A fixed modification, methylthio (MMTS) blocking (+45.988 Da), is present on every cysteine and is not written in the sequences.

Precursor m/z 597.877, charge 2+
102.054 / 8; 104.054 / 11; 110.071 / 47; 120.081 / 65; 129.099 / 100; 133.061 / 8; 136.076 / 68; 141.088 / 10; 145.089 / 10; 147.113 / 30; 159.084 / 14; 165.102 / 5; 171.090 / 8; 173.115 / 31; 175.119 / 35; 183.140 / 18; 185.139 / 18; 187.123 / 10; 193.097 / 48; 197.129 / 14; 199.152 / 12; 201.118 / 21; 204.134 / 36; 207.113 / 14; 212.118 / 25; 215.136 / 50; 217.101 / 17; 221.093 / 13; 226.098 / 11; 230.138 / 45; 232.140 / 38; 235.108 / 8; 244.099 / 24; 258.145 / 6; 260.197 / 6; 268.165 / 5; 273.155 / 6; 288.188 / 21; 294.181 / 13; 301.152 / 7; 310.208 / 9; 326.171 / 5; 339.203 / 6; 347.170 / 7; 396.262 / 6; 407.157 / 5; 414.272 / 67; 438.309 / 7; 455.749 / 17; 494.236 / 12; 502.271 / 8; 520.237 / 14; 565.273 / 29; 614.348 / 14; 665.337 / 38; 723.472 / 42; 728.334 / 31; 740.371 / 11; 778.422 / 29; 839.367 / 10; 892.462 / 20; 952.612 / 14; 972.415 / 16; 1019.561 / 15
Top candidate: EITKPLVPLGK - 0.99
Elemental formula: C56H99N13O15
Calculated monoisotopic mass: 1193.7384 Da
Cleavages seen: 5 of 10
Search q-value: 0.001
Protein match: Eukaryotic translation initiation factor 4 gamma 1 (EIF4G1, A0A8V0Z8Y0)
Position in protein: 1409-1419
Protein's organism: Gallus gallus
Order taken from the database: E1-I2, T3-K4, P5-V7, P8-L9
Ions assigned:
414.27 y4
215.14 a2
723.47 y7
204.13 y2
147.11 y1
952.61 y9
102.05 a1
396.26 y4-H2O
326.17 b3-H2O
Further peaks fit a co-eluting peptide: ATGALLYNAAAR [z=2] - y1 175.12, b4 301.15, y5 502.27, y6 665.34, y7 778.42, y10 1019.56

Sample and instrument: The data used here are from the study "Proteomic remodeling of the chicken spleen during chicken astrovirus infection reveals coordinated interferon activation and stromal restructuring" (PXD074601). Sample from Gallus gallus. Conditions of this sample: strain: specific-pathogen-free White Leghorn; material: spleen; time: 4 days post-infection. Proteins were proteolysed with trypsin. Measurements were performed with Q Exactive as the instrument.